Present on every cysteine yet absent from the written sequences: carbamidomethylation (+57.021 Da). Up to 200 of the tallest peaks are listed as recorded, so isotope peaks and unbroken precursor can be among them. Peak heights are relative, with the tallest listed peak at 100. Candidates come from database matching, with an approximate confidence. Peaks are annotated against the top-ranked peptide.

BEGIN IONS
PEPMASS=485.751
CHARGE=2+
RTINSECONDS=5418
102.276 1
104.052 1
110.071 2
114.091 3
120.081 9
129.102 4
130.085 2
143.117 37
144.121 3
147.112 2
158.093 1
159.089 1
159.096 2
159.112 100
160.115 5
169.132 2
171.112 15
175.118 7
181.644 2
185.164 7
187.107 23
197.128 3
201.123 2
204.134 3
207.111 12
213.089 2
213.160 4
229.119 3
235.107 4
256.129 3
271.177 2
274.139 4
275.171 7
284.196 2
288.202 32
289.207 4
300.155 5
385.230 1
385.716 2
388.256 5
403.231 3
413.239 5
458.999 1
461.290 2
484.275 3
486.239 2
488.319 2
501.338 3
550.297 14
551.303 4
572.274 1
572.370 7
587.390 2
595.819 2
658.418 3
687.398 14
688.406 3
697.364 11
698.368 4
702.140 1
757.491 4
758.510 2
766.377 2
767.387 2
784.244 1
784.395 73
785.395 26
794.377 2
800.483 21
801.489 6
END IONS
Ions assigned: 175.118: y1 +R | 288.202: y2 +L | 403.231: y3 +D | 550.297: y4 +F | 697.364: y5 +F | 784.395: y6 +S | 187.107: b2 +SV | 274.139: b3 +S | 158.093: y1-17 | 271.177: y2-17 | 766.377: y6-18 | 256.129: b3-18 | 159.112: a2 | 201.123: int(DL-28) | 207.111: int(SF-28) | 229.119: int(DL) | 235.107: int(SF) | 120.081: imm(F) | 160.115: a2 isotope | 289.207: y2 isotope | 551.303: y4 isotope | 698.368: y5 isotope | 785.395: y6 isotope
Assignment: SVSFFDLR, confident
Cleavages seen: 6 of 7
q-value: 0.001
Protein match: Eukaryotic translation initiation factor 3 subunit I (Eif3i, A0A8C2MPX7)
Organism: Cricetulus griseus

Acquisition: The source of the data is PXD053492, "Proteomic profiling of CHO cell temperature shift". The sample analysed here came from Cricetulus griseus. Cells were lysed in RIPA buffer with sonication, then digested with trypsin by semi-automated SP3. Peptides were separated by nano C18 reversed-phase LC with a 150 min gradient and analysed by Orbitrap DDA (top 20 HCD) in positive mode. The digest was prepared with trypsin. Mass spectrometer: Orbitrap Eclipse. Fragmentation method: HCD.